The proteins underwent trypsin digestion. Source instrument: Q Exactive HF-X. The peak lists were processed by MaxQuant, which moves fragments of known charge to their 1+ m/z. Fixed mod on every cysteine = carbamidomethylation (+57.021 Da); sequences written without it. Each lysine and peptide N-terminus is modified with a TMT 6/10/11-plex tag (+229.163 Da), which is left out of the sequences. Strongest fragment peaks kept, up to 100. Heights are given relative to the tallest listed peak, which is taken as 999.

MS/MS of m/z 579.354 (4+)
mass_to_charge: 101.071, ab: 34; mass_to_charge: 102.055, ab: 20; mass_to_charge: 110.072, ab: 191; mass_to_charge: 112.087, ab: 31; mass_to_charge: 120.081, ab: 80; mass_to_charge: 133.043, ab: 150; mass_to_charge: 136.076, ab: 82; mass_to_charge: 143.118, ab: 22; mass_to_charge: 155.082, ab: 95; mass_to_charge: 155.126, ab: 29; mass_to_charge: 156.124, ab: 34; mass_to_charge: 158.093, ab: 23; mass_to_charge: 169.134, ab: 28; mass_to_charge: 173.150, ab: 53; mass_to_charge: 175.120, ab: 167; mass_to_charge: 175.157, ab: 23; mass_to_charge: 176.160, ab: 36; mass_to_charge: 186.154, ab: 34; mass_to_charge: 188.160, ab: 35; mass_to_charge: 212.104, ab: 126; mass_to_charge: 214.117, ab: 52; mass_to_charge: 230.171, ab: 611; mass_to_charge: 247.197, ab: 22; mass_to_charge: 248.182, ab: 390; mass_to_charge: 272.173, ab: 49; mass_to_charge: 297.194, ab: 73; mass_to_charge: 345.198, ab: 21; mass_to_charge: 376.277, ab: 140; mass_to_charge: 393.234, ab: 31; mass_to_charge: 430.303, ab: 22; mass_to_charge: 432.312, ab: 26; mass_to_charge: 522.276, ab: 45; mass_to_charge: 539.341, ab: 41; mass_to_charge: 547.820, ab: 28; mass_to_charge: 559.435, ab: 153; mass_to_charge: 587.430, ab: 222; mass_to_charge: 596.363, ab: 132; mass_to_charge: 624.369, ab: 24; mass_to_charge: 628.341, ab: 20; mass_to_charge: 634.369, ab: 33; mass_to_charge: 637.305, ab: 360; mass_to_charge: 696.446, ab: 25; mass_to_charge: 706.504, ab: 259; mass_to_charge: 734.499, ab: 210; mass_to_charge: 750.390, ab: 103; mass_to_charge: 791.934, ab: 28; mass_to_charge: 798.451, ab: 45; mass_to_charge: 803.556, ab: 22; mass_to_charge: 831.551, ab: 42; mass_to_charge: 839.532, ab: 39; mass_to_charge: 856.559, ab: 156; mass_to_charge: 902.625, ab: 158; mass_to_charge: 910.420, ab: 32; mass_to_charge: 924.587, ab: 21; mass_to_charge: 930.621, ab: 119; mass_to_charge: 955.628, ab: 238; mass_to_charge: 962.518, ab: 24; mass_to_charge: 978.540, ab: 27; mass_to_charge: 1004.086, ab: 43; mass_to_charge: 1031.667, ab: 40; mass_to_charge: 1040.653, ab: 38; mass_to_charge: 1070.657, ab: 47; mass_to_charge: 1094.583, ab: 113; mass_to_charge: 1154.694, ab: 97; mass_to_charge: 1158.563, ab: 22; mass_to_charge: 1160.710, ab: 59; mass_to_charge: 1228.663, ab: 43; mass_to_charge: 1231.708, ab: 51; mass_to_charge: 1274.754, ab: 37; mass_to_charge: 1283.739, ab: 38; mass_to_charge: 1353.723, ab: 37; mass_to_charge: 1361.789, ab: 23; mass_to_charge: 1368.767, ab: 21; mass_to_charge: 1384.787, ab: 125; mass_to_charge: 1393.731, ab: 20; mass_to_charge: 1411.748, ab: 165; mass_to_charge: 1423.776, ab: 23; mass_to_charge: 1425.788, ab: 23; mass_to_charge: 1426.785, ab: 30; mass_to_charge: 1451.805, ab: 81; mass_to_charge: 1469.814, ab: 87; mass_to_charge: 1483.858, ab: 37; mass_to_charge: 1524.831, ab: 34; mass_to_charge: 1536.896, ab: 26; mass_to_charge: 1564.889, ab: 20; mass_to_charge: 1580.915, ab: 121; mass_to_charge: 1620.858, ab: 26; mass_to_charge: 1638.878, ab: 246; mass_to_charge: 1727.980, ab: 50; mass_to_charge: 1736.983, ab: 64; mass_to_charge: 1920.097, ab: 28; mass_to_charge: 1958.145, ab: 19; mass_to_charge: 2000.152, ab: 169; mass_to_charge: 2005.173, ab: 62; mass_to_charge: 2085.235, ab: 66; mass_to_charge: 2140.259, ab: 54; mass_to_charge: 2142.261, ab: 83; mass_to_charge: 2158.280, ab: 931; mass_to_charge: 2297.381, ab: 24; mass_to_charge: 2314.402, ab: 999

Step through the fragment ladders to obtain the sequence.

A precursor at m/z 579.354 with charge 4+ means a neutral mass of 2313.387 Da.

Start at 19.018 (water plus a proton) and follow the y series from the C-terminus:
y1 376.277: +357.259 = K(+229.16)
y2 539.341: +163.064 = Y
y3 596.363: +57.022 = G
y5 1040.653: +444.290 = a gap (could be K(+229.16) + S, in either order)
y6 1154.694: +114.041 = N
y7 1283.739: +129.045 = E
y8 1384.787: +101.048 = T
y9 1483.858: +99.071 = V
y10 1580.915: +97.057 = P
y11 1727.980: +147.065 = F
MH+ - last y ion: 586.41 = K(+229.16) with the terminal +229.16

Starting from a proton (1.007), the b series reads from the N-terminus:
b1 587.430: +586.423 = K(+229.16) with the terminal +229.16
b2 734.499: +147.069 = F
b3 831.551: +97.052 = P
b4 930.621: +99.070 = V
b5 1031.667: +101.046 = T
b6 1160.710: +129.043 = E
b7 1274.754: +114.044 = N
b8 1361.789: +87.035 = S

b 1361.789 plus y 596.363 differs from the neutral mass plus two protons by 357.25 = K(+229.16)

The sequence assigned to this spectrum is KFPVTENSKGYK, and its computed mass is 2313.387 Da.

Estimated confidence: 99%
Matched peaks: 2314.402 parent; 230.171 whole tag; 706.504 a2; 587.430 b1; 734.499 b2; 902.625 a4; 559.435 a1; 376.277 y1; 596.363 y3; 1384.787 y8; 1580.915 y10; 930.621 b4; 1154.694 y6; 136.076 immonium Y; 120.081 immonium F; 1160.710 b6; 1727.980 y11; 831.551 b3; 539.341 y2; 1031.667 b5; 1040.653 y5; 1283.739 y7; 1483.858 y9; 1274.754 b7; 1361.789 b8; 803.556 a3; 102.055 immonium E